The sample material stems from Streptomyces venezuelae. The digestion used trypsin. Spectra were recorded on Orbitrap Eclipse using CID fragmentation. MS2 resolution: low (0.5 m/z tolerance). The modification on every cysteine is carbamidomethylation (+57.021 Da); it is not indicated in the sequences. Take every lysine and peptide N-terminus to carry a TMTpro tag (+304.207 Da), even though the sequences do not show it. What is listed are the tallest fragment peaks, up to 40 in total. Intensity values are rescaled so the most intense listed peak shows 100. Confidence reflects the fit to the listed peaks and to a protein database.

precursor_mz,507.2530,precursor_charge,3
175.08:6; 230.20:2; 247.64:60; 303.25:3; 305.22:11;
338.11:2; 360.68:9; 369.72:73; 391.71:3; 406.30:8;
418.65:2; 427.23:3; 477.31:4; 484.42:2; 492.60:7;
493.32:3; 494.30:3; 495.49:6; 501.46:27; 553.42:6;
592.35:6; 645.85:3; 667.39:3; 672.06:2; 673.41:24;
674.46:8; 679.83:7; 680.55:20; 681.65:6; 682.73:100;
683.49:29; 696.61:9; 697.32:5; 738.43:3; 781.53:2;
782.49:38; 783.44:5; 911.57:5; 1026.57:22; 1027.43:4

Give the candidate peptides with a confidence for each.
TFNDEDYRR [99%]

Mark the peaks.
175.08 → y1
247.64 → y3++
305.22 → y4++
360.68 → y5-H2O++
369.72 → y5++
391.71 → b4++
406.30 → b1
427.23 → y6++
477.31 → y3-NH3
484.42 → y7++
494.30 → y3
501.46 → prec-H2O+++
553.42 → b2
592.35 → y4-NH3
667.39 → b3
673.41 → b8++
738.43 → y5
782.49 → b4
783.44 → b4 isotope
911.57 → b5
1026.57 → b6
1027.43 → b6 isotope